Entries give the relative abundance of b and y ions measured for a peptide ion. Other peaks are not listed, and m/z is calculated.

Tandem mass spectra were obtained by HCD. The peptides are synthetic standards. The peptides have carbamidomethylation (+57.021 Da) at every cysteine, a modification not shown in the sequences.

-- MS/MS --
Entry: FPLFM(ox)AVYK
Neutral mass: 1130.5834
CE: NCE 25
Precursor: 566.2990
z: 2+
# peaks
147.113: 5 y1
245.128: 14 b2
310.176: 6 y2
358.213: 6 b3
444.238: 5 y7++
480.282: 2 y4
492.765: 100 y8++
505.281: 1 b4
627.317: 5 y5
723.353: 1 b6
774.385: 17 y6
822.422: 3 b7
887.470: 24 y7
984.522: 8 y8

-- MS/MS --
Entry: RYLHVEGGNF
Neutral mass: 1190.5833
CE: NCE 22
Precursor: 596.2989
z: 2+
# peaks
513.759: 100 b9++
523.215: 14 y5
570.315: 29 b4
669.383: 43 b5
798.426: 29 b6

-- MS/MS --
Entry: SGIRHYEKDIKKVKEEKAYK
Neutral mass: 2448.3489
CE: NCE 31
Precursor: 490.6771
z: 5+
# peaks
147.113: 17 y1
276.156: 5 b5++
310.176: 9 y2
319.679: 6 y5++
357.688: 3 b6++
374.889: 4 y9+++
381.213: 9 y3
384.200: 2 y6++
414.246: 3 b4
417.587: 5 y10+++
422.209: 7 b7++
443.242: 9 b11+++
448.248: 8 y7++
455.282: 81 y11+++
485.940: 5 b12+++
486.257: 12 b8++
493.624: 4 y12+++
497.782: 9 y8++
509.308: 4 y4
536.322: 4 y13+++
543.770: 100 b9++
551.305: 9 b5
561.662: 2 b14+++
561.830: 35 y9++
579.337: 4 y14+++
600.312: 5 b10++
604.676: 8 b15+++
625.877: 17 y10++
633.691: 7 y15+++
638.351: 7 y5
647.690: 4 b16+++
664.359: 4 b11++
682.419: 4 y11++
714.368: 4 b6
731.411: 8 y17+++
739.932: 4 y12++
767.393: 9 y6
803.980: 5 y13++
843.411: 5 b7
868.501: 2 y14++
895.488: 5 y7
994.557: 4 y8
1086.533: 2 b9

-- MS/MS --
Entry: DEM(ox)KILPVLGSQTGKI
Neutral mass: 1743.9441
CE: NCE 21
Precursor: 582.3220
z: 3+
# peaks
132.102: 10 y1
245.077: 4 b2
260.197: 3 y2
317.182: 4 y6++
317.218: 8 y3
345.693: 8 y7++
373.691: 8 b6++
392.112: 1 b3
402.235: 43 y8++
418.266: 13 y4
422.218: 58 b7++
471.752: 50 b8++
500.295: 50 y10++
520.207: 2 b4
528.294: 50 b9++
546.325: 7 y5
556.805: 14 b10++
600.321: 3 b11++
633.357: 14 y6
664.350: 3 b12++
677.427: 1 y13++
690.378: 100 y7
714.874: 6 b13++
743.385: 2 b14++
746.375: 39 b6
750.945: 6 y14++
803.462: 44 y8
807.432: 12 b15++
902.531: 5 y9
942.496: 47 b8
999.583: 8 y10
1055.581: 5 b9
1112.602: 1 b10

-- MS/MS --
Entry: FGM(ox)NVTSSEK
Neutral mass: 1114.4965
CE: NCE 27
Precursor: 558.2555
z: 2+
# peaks
147.113: 15 y1
205.097: 30 b2
276.155: 8 y2
352.133: 21 b3
363.187: 17 y3
450.219: 34 y4
456.211: 65 y8++
466.175: 10 b4
484.721: 20 y9++
551.267: 100 y5
565.244: 16 b5
650.336: 18 y6
666.292: 3 b6
753.324: 1 b7
764.378: 40 y7
911.414: 14 y8
968.435: 30 y9